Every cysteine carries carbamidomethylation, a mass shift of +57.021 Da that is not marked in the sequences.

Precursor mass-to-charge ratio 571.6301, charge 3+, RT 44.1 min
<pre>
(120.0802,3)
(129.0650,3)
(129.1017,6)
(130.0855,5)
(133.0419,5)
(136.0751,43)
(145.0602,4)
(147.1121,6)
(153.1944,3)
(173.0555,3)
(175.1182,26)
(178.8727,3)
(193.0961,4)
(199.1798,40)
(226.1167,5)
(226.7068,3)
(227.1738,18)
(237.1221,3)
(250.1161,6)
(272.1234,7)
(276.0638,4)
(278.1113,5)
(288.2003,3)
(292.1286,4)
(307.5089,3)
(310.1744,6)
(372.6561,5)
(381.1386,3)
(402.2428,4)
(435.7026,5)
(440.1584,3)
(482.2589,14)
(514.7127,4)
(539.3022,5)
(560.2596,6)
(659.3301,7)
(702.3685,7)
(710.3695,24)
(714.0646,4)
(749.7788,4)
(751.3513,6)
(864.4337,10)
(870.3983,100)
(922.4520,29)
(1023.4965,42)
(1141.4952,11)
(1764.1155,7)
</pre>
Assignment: LLATYQTGYYHGIGR
Reliability: 99%
Modified residues: none; Elemental formula: C79H117N21O22; Share of listed intensity explained: 42%; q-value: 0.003; Order not shown by the fragments: A3-Q6, G8-Y9, G12-G14
Annotated peaks: 136.08 [imm Y] | 1023.50 [y9] | 199.18 [a2] | 922.45 [y8] | 175.12 [y1] | 227.17 [b2] | 702.37 [y6] | 539.30 [y5] | 292.13 [internal-YQ] | 402.24 [y4]

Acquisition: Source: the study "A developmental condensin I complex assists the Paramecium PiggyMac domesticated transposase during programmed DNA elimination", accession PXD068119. The sample was obtained from Paramecium tetraurelia. The protein sample was treated with trypsin for digestion. Measurements were performed with timsTOF Pro 2 as the instrument.